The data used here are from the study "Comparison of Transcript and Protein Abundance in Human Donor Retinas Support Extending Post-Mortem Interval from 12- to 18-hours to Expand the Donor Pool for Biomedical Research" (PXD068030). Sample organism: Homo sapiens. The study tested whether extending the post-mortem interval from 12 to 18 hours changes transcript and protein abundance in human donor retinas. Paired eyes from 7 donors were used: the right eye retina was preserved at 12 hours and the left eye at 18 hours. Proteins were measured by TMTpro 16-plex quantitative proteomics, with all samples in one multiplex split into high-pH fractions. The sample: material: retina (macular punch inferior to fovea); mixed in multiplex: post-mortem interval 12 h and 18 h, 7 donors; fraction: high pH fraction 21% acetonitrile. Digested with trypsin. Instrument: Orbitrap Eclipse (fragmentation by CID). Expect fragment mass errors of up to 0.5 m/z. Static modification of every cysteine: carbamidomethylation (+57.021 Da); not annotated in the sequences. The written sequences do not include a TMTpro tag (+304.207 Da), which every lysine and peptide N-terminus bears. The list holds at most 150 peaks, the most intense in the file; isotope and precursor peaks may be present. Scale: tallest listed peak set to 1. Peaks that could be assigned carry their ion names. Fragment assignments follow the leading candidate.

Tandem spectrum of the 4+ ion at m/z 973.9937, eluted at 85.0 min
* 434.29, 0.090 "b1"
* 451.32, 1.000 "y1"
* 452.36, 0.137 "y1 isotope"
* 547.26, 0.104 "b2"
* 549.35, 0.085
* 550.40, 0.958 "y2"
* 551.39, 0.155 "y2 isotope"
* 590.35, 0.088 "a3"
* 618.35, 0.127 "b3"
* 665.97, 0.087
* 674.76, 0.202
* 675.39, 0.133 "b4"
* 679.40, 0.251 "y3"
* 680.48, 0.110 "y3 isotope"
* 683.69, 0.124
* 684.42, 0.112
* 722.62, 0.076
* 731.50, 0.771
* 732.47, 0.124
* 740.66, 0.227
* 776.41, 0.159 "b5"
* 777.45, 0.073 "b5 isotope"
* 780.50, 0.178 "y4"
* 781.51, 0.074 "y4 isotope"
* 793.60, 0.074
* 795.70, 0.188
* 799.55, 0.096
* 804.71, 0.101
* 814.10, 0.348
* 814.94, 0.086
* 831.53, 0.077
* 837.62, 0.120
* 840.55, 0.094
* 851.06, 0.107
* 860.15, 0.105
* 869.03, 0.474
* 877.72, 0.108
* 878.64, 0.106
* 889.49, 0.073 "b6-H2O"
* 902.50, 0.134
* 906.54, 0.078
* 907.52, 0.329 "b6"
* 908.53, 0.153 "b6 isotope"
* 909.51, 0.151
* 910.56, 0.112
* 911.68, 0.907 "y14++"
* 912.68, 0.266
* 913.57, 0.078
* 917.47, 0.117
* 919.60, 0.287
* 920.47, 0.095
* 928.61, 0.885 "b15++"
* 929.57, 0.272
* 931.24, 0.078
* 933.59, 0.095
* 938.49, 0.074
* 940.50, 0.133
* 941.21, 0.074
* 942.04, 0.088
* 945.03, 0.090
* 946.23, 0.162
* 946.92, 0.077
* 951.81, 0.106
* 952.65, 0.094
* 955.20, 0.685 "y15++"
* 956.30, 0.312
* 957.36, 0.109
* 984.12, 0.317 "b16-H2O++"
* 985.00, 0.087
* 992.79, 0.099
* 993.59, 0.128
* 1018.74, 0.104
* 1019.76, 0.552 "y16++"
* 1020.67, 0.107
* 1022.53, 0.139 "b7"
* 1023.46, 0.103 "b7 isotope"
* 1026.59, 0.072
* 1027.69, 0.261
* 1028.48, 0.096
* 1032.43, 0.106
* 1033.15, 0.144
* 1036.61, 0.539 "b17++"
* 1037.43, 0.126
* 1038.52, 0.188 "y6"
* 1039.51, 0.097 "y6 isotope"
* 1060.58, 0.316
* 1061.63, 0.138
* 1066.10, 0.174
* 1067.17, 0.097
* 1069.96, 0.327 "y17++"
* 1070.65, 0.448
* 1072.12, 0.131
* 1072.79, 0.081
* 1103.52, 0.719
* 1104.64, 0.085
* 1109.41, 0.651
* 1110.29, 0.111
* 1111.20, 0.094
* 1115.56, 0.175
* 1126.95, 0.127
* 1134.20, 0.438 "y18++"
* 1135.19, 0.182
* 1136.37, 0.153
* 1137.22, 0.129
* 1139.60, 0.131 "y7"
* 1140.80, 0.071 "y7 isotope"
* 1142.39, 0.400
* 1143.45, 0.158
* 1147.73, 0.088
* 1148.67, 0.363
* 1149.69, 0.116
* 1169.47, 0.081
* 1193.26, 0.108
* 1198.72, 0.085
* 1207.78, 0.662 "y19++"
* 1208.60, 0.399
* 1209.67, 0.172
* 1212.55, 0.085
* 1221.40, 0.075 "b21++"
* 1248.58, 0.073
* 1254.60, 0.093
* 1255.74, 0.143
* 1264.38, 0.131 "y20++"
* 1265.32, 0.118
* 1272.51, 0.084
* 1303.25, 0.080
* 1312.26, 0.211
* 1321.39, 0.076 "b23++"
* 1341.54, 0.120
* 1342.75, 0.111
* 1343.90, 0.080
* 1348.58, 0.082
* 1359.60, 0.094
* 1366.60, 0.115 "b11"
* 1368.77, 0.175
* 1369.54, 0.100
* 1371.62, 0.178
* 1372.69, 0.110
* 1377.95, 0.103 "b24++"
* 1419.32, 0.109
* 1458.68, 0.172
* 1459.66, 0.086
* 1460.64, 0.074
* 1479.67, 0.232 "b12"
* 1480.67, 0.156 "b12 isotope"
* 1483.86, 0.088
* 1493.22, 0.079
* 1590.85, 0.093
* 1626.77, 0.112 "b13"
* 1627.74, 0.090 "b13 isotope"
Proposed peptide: ELAGTMDGEGTLFQTESPQSGSILTEETEVK - 0.99
Modified residues: only the fixed ones
Error: +0.6 ppm
Matched intensity: 40%
Measured neutral mass: 3891.946 Da
Order not shown by the fragments: G8-T11, P18-G21, S22-I23